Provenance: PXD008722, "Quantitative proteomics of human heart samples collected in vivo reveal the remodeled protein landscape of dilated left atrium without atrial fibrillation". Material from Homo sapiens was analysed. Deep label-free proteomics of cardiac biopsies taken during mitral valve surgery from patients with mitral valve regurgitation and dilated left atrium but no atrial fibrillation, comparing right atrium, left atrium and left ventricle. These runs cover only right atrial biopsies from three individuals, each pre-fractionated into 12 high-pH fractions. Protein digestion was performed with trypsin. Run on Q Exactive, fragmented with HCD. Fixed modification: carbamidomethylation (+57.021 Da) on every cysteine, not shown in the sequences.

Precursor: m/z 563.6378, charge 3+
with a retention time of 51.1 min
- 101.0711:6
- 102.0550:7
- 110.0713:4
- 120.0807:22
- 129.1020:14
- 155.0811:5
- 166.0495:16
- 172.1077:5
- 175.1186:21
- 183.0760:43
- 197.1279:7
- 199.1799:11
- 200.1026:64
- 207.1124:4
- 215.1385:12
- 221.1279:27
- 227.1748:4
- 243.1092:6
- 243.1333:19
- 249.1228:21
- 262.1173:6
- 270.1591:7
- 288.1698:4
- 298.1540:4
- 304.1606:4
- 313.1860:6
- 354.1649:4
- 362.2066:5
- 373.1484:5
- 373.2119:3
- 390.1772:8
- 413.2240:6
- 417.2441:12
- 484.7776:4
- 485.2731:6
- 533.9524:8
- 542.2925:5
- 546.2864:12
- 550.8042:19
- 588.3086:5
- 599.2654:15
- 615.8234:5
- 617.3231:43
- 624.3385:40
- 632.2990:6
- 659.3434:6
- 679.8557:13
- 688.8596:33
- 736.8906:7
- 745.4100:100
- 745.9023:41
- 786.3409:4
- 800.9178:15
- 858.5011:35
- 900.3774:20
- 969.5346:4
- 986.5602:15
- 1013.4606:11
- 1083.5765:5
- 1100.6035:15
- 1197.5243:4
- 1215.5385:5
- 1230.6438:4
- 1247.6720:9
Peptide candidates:
  AQLEFNQIKAEIER [0.99]
Modifications: none
Chemical formula: C74H121N21O24
Calculated monoisotopic mass: 1687.8893 Da
Precursor error: +1.3 ppm
Observed mass: 1687.892 Da
Order not fixed by the main ion series: A1-Q2
Assigned peaks: {"imm(Q)": 101.0711, "imm(E)": 102.0550, "imm(F)": 120.0807, "a2": 172.1077, "y1": 175.1186, "b2-NH3": 183.0760, "b2": 200.1026, "int LE-CO": 215.1385, "int NQ": 243.1092, "int LE": 243.1333, "int FN": 262.1173, "y2": 304.1606, "b3": 313.1860, "y6++": 373.2119, "int FNQ": 390.1772, "y3": 417.2441, "y8-H2O++": 484.7776, "y8-NH3++": 485.2731, "y9-NH3++": 542.2925, "y4": 546.2864, "y9++": 550.8042, "y10-NH3++": 615.8234, "y5": 617.3231, "y10++": 624.3385, "y11-H2O++": 679.8557, "y11++": 688.8596, "y12-NH3++": 736.8906, "y13-NH3++": 800.9178, "y7": 858.5011, "y8-NH3": 969.5346, "y8": 986.5602, "y9-NH3": 1083.5765, "y9": 1100.6035, "y10-NH3": 1230.6438, "y10": 1247.6720}